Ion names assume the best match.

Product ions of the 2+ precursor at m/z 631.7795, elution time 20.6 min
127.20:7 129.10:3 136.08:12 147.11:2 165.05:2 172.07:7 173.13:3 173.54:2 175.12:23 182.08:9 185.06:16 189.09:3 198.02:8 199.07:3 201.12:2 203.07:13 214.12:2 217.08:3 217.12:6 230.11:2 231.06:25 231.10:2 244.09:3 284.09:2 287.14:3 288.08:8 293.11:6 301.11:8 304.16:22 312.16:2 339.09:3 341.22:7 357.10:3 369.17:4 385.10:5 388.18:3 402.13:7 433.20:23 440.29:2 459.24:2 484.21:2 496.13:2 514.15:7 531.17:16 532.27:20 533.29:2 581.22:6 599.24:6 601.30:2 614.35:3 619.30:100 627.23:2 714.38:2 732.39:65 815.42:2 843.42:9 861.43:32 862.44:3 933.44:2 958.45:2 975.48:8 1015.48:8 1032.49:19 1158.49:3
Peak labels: 172.07 int GN | 173.13 int LS-CO | 175.12 y1 | 201.12 int LS | 203.07 a2 | 231.06 b2 | 244.09 int NE | 287.14 y2-NH3 | 288.08 b3 | 301.11 int GNE | 304.16 y2 | 385.10 b4-NH3 | 402.13 b4 | 433.20 y3 | 514.15 b5-NH3 | 531.17 b5 | 532.27 y4 | 601.30 y5-H2O | 619.30 y5 | 627.23 b6-NH3 | 714.38 y6-H2O | 732.39 y6 | 843.42 y7-H2O | 861.43 y7 | 958.45 y8-NH3 | 975.48 y8 | 1015.48 y9-NH3 | 1032.49 y9
Shortlist:
#1 DDGNELSVEER (99%)
Mods: none
Theoretical neutral mass: 1261.5422 Da
Cleavages seen: 9 of 10
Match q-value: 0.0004
Observed mass: 1261.544 Da

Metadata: Protein digestion was performed with trypsin. Fragmentation was carried out by HCD.